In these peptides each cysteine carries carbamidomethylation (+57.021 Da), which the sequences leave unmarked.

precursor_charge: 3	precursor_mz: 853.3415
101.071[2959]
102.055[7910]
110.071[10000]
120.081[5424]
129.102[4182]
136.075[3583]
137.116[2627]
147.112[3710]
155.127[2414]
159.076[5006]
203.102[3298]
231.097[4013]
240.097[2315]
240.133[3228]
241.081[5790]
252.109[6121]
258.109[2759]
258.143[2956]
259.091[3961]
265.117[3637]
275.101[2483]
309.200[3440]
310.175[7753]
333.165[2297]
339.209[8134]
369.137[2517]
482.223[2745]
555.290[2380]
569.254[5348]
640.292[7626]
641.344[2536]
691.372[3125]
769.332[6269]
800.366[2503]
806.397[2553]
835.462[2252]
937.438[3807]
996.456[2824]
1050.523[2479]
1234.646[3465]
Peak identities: none made
Peptide: unassigned
Observed mass: 2557.003 Da

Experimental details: The biological material was derived from Homo sapiens. Conditions of this sample: strain: HEK293T; material: nuclear extract pull-down; extract: mononucleosome pull-down, in-gel digest; bait: H2AK119ub1 mononucleosome and unmodified H2A mononucleosome mixed. Proteolytic enzyme: trypsin. Spectra were acquired by HCD fragmentation; the instrument was Q Exactive.